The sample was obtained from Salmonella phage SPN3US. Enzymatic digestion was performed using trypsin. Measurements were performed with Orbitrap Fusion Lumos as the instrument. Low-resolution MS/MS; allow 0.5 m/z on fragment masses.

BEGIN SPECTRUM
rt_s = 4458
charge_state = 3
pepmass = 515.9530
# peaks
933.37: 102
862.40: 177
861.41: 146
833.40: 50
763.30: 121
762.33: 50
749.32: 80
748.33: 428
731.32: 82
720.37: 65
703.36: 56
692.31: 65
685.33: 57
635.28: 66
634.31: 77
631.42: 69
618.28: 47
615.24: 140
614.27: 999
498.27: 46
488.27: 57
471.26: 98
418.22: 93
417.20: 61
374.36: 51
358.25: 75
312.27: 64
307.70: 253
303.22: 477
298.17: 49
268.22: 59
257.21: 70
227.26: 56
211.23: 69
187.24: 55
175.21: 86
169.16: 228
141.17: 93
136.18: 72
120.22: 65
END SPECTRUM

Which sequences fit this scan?
1. LPLFYNLAPVDQR (0.99)

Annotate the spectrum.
[(136.18, "immonium Y"), (175.21, "y1"), (211.23, "b2"), (303.22, "y2"), (307.70, "y5(2+)"), (418.22, "y3"), (471.26, "b4"), (614.27, "y5"), (615.24, "y5 M+1"), (634.31, "b5"), (685.33, "y6"), (731.32, "b6-17"), (748.33, "b6"), (749.32, "b6 M+1"), (861.41, "b7")]

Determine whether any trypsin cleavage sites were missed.
None.

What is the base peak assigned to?
m/z 614.27 is labelled y5, which refers to the last 5 residues (PVDQR), charge 1+.

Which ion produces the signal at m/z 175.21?
Ion y1 is the peak at m/z 175.21: the last residue (R), charge 1+.